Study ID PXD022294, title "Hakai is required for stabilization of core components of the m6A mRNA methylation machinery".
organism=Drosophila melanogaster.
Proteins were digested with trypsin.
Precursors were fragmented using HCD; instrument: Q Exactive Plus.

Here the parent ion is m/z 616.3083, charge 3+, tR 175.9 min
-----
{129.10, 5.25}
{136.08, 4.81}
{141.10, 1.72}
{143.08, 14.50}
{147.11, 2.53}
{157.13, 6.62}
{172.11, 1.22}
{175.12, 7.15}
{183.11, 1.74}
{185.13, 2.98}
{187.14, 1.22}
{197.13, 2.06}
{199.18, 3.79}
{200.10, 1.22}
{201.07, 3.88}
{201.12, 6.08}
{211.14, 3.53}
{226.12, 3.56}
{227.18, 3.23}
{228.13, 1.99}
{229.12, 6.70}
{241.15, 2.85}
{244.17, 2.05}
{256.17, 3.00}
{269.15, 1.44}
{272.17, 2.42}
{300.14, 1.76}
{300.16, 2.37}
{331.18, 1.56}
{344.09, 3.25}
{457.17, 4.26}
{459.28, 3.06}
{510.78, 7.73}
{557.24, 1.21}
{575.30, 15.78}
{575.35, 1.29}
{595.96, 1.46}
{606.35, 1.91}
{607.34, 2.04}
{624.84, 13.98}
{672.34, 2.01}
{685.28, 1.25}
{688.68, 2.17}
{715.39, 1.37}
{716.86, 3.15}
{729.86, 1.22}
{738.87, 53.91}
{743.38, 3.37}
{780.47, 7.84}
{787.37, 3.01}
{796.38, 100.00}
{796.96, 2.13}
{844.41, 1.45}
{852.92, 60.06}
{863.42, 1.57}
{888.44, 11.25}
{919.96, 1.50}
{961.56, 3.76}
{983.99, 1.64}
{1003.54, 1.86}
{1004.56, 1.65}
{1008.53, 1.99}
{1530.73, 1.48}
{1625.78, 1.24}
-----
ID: AALDC[Nethylmaleimide]VELFATEQRR (0.99)
Modifications: N-ethylmaleimide on C5
Calculated mass: 1845.9043 Da
Precursor mass error: -0.7 ppm
Explained intensity: 78%
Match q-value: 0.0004
Source protein: Paired amphipathic helix protein Sin3a (Sin3A, A0A0B4K765)
Residues: 1622-1636
Precursor neutral mass: 1845.903 Da
Fragment ions: 143.08 is b2; 157.13 is int AL-CO; 175.12 is y1; 185.13 is int AL; 201.12 is int LD-CO; 229.12 is int LD; 256.17 is b3; 300.16 is int ALD; 344.09 is int DC[Nethylmaleimide]; 457.17 is int LDC[Nethylmaleimide]; 459.28 is y3; 510.78 is y8 2+; 575.30 is y9 2+; 624.84 is y10 2+; 672.34 is y5-NH3; 729.86 is y11-H2O 2+; 738.87 is y11 2+; 743.38 is y6-NH3; 787.37 is y12-H2O 2+; 796.38 is y12 2+; 844.41 is y13-NH3 2+; 852.92 is y13 2+; 888.44 is y14 2+; 1003.54 is y8-NH3